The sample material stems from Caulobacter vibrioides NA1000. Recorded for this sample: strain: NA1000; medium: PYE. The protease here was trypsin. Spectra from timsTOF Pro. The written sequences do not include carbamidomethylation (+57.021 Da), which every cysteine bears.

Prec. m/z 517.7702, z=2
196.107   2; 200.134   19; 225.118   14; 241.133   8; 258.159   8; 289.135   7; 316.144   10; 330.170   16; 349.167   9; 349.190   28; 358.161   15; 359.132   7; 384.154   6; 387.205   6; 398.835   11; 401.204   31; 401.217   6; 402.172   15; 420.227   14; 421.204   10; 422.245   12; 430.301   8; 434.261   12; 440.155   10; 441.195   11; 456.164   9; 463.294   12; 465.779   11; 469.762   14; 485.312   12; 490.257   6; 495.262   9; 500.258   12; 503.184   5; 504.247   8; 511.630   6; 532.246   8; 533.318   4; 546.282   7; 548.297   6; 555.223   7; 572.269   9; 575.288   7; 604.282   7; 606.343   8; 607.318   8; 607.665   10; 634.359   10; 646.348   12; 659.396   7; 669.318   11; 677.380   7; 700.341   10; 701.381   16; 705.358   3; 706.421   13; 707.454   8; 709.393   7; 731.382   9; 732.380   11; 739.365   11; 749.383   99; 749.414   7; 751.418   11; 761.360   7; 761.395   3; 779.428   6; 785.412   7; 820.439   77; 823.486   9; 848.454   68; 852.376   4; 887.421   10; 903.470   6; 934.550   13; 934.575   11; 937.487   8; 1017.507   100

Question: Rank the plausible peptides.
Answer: WVDTLAMAK [almost certain, 99%]

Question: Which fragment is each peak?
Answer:
ion	m/z
y7	749.38
y8	848.45
int DTLA	401.20
y3	349.19
y4	420.23
y6	634.36
y7-H2O	731.38
a2	258.16
int LAMA	387.21

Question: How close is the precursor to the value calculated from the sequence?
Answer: Compared with the calculated m/z (517.7706), the error amounts to -0.8 ppm.

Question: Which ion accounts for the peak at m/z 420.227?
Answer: The identity of the m/z 420.227 peak is y4: the last 4 residues (AMAK), charge 1+.

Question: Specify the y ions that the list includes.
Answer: y3, y4, y6, y7 and y8.

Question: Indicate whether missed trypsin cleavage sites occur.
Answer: Zero.